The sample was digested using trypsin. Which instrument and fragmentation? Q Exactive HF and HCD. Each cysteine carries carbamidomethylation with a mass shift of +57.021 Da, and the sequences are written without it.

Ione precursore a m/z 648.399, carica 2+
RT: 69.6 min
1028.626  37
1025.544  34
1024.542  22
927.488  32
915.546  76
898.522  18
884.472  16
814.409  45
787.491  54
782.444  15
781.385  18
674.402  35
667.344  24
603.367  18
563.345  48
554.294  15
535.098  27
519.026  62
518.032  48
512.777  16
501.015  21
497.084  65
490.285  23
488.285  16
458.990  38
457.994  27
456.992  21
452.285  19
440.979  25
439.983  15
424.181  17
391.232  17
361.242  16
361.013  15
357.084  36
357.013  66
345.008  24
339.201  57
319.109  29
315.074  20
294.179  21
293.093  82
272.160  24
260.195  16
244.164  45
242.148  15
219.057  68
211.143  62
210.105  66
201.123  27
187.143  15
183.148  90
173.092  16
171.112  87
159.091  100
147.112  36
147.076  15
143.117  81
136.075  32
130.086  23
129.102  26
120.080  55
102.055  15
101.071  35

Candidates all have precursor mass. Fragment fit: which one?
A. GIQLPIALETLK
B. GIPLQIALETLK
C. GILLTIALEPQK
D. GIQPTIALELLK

Answer: B

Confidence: high
Explained peaks: 147.112 (y1), 260.195 (y2), 361.242 (y3), 490.285 (y4), 603.367 (y5), 674.402 (y6), 787.491 (y7), 915.546 (y8), 1028.626 (y9), 563.345 (y10^2+), 171.112 (b2), 129.102 (y1-H2O), 130.086 (y1-NH3), 898.522 (y8-NH3), 143.117 (a2), 339.201 (internal PLQ), 452.285 (internal IPLQ), 101.071 (immonium Q), 102.055 (immonium E)